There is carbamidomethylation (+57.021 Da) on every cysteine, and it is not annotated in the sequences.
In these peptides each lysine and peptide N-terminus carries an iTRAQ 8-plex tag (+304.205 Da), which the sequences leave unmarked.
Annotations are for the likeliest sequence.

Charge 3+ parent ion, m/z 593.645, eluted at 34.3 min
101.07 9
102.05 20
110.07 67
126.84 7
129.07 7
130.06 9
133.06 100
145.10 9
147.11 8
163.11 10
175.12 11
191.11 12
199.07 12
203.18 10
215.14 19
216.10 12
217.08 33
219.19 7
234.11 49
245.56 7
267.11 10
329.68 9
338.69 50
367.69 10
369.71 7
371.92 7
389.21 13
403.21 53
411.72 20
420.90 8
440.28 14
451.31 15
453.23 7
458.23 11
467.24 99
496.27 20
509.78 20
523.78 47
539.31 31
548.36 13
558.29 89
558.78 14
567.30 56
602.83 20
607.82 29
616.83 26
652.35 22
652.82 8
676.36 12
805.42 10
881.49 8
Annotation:
y1: 133.06
b5^2: 467.24
b7-H2O^2: 558.29
immonium H: 110.07
b7^2: 567.30
b4^2: 403.21
b3^2: 338.69
y2: 234.11
b6^2: 523.78
y2-NH3: 217.08
b2: 539.31
b8-H2O^2: 607.82
b8^2: 616.83
b9^2: 652.35
immonium E: 102.05
internal IT: 215.14
b7-NH3^2: 558.78
b3: 676.36
y2-H2O: 216.10
y4-H2O: 458.23
internal HE: 267.11
b4: 805.42
b3-H2O^2: 329.68
immonium Q: 101.07
Leading candidate: AYHEQLSVAEITN (near certain, 99%)
Mods: only the fixed ones
Calculated mass: 1777.9153 Da
Share of listed intensity explained: 75%
Observed mass: 1777.913 Da
Termini: one end was not made by the enzyme
Order taken from the database: A1-Y2, E10-I11

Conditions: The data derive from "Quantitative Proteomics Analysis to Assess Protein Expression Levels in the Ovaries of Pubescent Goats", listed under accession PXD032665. The sample was prepared from Capra hircus. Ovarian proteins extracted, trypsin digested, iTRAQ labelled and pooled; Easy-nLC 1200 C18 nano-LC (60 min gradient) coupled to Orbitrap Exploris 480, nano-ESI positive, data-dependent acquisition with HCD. Sample details: strain: Anhui white goat; material: ovary; itraq mix: prepubertal and pubertal ovaries. Proteins were subjected to digestion with trypsin.